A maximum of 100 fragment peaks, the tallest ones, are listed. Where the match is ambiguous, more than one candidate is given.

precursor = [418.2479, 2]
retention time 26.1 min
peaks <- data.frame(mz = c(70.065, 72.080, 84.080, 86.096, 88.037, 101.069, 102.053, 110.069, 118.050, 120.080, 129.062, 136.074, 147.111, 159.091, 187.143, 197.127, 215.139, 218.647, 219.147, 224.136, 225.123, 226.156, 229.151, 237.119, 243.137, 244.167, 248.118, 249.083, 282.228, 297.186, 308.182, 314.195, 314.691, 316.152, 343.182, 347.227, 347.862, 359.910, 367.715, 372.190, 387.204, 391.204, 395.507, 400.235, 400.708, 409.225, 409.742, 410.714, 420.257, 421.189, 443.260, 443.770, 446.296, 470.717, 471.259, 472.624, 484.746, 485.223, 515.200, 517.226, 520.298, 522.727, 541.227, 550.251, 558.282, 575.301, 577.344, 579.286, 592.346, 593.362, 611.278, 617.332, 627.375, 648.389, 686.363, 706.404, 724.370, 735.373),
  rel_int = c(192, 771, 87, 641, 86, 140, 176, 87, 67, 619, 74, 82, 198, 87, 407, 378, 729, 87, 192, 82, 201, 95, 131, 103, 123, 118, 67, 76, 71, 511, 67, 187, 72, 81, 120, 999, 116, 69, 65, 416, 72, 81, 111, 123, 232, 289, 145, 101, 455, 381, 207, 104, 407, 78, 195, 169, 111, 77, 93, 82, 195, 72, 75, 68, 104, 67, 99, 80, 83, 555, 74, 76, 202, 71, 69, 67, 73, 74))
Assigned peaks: {"147.11": "y1+", "347.23": "y3+", "446.30": "y4+", "593.36": "y5+", "297.19": "y5++", "243.14": "b2+", "225.12": "b2-H2O+", "372.19": "b3-H2O+", "471.26": "b4-H2O+", "558.28": "b5-H2O+", "102.05": "a1+", "215.14": "a2+", "409.74": "p-NH3++", "72.08": "imm. V", "84.08": "imm. K-NH3", "86.10": "imm. L/I", "120.08": "imm. F"}
Peptide call: ELFVSIK (likely, 80%)
Neutral mass: 834.481 Da

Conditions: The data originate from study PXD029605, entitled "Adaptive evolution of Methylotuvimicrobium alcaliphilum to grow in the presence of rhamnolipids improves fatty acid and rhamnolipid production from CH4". The sample was prepared from Methylotuvimicrobium alcaliphilum 20Z. Recorded for this sample: material: cells; medium: Pi medium with methane. The proteins had been digested by trypsin. Measured on 6550 iFunnel Q-TOF LC/MS.